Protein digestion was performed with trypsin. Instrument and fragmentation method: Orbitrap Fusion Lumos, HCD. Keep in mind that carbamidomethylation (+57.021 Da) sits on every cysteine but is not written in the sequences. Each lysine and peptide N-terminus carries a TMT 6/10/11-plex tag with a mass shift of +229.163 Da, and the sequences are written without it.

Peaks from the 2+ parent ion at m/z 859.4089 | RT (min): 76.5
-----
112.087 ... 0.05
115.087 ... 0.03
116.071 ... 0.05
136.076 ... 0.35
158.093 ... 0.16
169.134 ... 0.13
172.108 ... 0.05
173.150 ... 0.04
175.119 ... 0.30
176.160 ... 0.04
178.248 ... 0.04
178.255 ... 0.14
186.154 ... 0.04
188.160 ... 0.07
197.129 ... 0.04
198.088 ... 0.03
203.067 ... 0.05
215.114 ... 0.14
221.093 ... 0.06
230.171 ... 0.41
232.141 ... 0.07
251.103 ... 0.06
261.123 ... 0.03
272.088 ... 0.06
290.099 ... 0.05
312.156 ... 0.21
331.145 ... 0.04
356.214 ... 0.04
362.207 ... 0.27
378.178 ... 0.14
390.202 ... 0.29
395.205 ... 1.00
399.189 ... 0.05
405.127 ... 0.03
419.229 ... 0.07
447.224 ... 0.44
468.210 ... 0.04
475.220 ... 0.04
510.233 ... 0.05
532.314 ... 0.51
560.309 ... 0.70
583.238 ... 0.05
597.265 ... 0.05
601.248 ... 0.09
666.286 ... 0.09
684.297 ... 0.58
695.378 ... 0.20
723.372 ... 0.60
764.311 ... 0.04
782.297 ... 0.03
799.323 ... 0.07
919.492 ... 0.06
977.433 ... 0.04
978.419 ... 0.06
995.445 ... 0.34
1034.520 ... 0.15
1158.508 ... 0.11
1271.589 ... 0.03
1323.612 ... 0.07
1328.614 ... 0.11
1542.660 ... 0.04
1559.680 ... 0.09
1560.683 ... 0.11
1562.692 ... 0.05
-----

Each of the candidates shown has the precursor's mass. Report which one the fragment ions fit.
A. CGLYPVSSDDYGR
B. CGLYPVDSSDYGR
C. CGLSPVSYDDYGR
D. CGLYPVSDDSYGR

CGLYPVDSSDYGR, labeled B. Matched fragment ions of the b and y series: 15 for A, 18 for B, 11 for C and 15 for D.

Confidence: 0.99
Annotation: 175.12 [y1], 232.14 [y2], 395.21 [y3], 510.23 [y4], 597.27 [y5], 684.30 [y6], 799.32 [y7], 995.45 [y9], 1158.51 [y10], 1271.59 [y11], 1328.61 [y12], 390.20 [b1], 447.22 [b2], 560.31 [b3], 723.37 [b4], 919.49 [b6], 1034.52 [b7], 1323.61 [b10], 158.09 [y1-NH3], 215.11 [y2-NH3], 378.18 [y3-NH3], 666.29 [y6-H2O], 782.30 [y7-NH3], 977.43 [y9-H2O], 978.42 [y9-NH3], 362.21 [a1], 419.23 [a2], 532.31 [a3], 695.38 [a4], 169.13 [internal-PV-CO], 197.13 [internal-PV], 203.07 [internal-DS], 221.09 [internal-YG], 261.12 [internal-YP], 272.09 [internal-DSS-H2O], 290.10 [internal-DSS], 312.16 [internal-PVD], 399.19 [internal-PVDS], 405.13 [internal-DSSD], 475.22 [internal-YPVD], 601.25 [internal-PVDSSD], 112.09 [R-NH3 immonium], 136.08 [Y immonium], 230.17 [whole tag]